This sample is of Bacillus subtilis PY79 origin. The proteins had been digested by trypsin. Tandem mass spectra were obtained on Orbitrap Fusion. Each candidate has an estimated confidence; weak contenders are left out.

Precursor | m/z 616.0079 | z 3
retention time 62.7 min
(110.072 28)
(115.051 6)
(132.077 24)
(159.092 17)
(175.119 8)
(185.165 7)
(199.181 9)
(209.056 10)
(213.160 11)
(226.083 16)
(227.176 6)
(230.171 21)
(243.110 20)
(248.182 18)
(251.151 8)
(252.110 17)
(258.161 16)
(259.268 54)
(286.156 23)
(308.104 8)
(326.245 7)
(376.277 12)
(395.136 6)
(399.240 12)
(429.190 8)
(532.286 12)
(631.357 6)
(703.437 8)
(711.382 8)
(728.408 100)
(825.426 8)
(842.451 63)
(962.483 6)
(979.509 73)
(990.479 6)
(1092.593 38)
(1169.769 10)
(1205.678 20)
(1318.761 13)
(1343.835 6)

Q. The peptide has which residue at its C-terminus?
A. That is arginine (R).

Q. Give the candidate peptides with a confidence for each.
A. NQWVIIIHNPVQTQR
Confidence: 99%

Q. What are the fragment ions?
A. 110.072 imm. H | 159.092 imm. W | 175.119 y1 | 185.165 int(VI-28) | 199.181 int(II-28) | 213.160 int(VI) | 226.083 b2-17 | 227.176 int(II) | 243.110 b2 | 251.151 int(IH) | 252.110 int(HN) | 258.161 int(WV-28) | 286.156 int(WV) | 326.245 int(VII) | 399.240 int(WVI) | 429.190 b3 | 532.286 y4 | 631.357 y5 | 711.382 y6-17 | 728.408 y6 | 825.426 y7-17 | 842.451 y7 | 962.483 y8-17 | 979.509 y8 | 1092.593 y9 | 1205.678 y10 | 1318.761 y11

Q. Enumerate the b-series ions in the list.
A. b2 and b3.

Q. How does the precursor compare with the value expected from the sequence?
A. A theoretical m/z of 616.0076 puts the error at +0.5 ppm.

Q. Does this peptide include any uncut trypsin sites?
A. No, none.